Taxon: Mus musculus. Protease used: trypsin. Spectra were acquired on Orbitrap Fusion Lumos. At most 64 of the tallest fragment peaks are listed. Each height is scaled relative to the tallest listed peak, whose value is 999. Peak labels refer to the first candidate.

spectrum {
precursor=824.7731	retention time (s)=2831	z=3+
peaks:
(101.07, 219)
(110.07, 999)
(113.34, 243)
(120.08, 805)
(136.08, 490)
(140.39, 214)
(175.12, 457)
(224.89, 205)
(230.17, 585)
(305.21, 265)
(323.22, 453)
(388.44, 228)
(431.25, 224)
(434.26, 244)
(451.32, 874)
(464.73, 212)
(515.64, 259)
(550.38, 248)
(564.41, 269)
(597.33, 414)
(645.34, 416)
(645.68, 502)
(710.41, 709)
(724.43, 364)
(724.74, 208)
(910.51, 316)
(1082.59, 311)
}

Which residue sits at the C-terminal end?
It is lysine (K).

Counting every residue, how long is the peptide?
The peptide is 16 residues long.

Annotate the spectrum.
451.32 [y1] | 564.41 [y2] | 724.43 [y3] | 431.25 [y4++] | 434.26 [b1] | 597.33 [b2] | 710.41 [b3] | 910.51 [b5] | 1082.59 [b7] | 110.07 [H immonium] | 136.08 [Y immonium] | 305.21 [whole tag]

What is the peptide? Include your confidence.
[TMTpro]-EYLLSGDISEAEHC[Carbamidomethyl]LK[TMTpro] [high, 99%]

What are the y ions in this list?
y1, y2, y3 and y4.

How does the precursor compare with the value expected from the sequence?
m/z (calc) = 824.7694; error = +4.5 ppm.

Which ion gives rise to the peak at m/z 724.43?
m/z 724.43 corresponds to y3, i.e. the last 3 residues (CLK), charge 1+.

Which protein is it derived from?
Programmed cell death protein 4 (Pdcd4, Q61823), residues 337 to 352.